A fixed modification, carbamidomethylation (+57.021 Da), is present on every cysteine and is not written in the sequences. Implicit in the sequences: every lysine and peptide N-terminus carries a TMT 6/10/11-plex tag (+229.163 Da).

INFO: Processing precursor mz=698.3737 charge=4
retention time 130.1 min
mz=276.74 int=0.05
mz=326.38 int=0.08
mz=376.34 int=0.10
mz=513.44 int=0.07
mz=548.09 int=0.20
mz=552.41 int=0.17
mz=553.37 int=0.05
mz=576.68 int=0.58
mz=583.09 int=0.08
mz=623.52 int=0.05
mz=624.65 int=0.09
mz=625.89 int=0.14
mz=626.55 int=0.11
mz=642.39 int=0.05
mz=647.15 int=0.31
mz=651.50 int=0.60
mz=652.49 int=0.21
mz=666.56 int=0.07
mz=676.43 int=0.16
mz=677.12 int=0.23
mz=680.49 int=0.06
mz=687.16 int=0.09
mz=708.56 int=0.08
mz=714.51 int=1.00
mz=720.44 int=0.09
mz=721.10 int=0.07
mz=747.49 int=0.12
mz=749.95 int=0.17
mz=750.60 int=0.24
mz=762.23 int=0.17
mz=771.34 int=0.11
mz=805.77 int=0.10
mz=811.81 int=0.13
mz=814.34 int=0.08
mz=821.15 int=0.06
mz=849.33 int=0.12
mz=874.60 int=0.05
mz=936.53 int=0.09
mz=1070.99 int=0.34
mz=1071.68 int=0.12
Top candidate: GQHVPGS(fo)PFQFTVGPLGEGGAHK 75%
Assignments: 276.74: b3^2, 326.38: b4^2, 376.34: y1, 513.44: y2, 548.09: y9^2, 552.41: b3, 553.37: b3 13C, 576.68: y10^2, 583.09: b9^2, 624.65: y16^3 or y4-NH3, 625.89: y11^2, 647.15: b10^2, 651.50: b4, 652.49: b4 13C, 676.43: y12^2, 680.49: y5-H2O, 714.51: y19^3, 720.44: b11^2 or a5, 747.49: y20^3, 749.95: y13^2, 762.23: b12-H2O^2, 771.34: b12^2, 814.34: y14^2, 849.33: b14^2, 1070.99: y19^2

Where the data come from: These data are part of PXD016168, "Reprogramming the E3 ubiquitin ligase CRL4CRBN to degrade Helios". Biological source: Homo sapiens. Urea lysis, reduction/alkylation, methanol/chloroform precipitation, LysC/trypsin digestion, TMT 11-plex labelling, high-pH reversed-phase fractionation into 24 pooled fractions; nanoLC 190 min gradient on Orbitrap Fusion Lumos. Sample details: run type: fraction series; strain: Jurkat; material: cells; health: T-cell acute lymphoblastic leukemia cell line; time: 4 hours; tmt channels: vehicle (DMSO) x3, ALV1 1 µM, ALV2 1 µM; fraction: 18. Protein digestion was performed with trypsin. Which instrument and fragmentation? Orbitrap Fusion Lumos and CID. Fragment masses are of low resolution, good to about 0.5 m/z.